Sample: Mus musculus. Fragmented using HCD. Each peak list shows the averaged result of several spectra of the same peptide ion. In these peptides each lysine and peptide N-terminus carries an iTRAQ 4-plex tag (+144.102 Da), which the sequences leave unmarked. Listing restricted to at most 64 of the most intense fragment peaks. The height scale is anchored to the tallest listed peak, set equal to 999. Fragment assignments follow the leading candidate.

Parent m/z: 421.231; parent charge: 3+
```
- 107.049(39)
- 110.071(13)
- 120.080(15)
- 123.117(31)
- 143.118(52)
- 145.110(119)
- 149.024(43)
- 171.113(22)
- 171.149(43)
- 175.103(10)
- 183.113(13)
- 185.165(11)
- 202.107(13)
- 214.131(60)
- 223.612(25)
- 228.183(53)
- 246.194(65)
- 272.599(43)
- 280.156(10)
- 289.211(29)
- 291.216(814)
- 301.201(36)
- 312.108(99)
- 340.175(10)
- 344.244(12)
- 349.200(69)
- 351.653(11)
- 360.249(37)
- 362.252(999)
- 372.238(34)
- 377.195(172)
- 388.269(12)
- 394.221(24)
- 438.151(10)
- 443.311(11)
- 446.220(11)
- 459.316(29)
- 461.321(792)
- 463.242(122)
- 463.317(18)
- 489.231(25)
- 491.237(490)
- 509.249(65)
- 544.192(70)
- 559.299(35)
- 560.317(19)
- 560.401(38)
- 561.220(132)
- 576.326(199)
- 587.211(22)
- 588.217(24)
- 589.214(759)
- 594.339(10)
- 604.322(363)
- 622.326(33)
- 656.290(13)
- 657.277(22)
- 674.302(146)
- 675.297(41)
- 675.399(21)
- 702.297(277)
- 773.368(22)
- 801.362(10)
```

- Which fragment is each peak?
  291.22 y_1 +K, 362.25 y_2 +A, 461.32 y_3 +V, 312.11 b_1 +S[+79.9663], 589.21 b_3 +YN, 702.30 b_4 +L, 801.36 b_5 +V, 344.24 y_2-H2O, 443.31 y_3-H2O, 377.20 b_2-H3PO4, 491.24 b_3-H3PO4, 604.32 b_4-H3PO4, 561.22 a_3, 674.30 a_4, 773.37 a_5, 143.12 internal-VA-CO, 171.11 internal-VA, 145.11 cleaved tag, 675.30 a_4 13C

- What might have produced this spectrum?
  S[+79.9663]YNLVVAK 0.99

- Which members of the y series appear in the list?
  y1, y2 and y3.

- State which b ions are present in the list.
  b1, b3, b4 and b5.